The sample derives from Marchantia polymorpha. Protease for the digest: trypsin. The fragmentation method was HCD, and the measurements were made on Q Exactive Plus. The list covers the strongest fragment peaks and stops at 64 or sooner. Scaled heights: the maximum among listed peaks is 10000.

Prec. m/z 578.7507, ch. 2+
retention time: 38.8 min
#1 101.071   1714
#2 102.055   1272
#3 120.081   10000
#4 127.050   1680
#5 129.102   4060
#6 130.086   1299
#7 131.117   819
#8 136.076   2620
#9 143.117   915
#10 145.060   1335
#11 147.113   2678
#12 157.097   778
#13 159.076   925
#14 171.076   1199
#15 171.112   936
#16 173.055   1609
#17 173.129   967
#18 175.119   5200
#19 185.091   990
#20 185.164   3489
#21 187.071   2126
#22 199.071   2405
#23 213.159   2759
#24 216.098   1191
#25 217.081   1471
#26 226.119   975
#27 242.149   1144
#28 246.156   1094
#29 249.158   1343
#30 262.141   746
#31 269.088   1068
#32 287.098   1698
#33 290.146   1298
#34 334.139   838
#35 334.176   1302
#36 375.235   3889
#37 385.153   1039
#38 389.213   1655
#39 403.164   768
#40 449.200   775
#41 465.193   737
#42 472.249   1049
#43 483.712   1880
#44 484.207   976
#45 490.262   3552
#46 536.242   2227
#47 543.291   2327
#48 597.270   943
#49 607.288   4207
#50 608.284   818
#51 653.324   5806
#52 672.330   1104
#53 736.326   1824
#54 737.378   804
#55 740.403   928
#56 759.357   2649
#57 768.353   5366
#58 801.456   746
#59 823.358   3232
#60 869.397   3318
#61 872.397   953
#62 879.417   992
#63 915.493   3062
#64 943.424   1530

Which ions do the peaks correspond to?
a1 (102.055), immonium F (120.081), a2 (159.076), y1 (175.119), b2 (187.071), y2 (290.146), b3 (334.139), y3 (389.213), b4-18 (403.164), y4-64 (472.249), y5 (607.288), y6-64 (672.330), y6 (736.326), y7-64 (759.357), y7 (823.358)

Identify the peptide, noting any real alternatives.
1. EGFSEAM(ox)VDR [secure]

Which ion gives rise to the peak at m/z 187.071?
m/z 187.071, ion b2, the first 2 residues (EG), charge 1+.

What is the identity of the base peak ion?
The peak at m/z 120.081 is the ion immonium F, which here means the immonium ion of phenylalanine.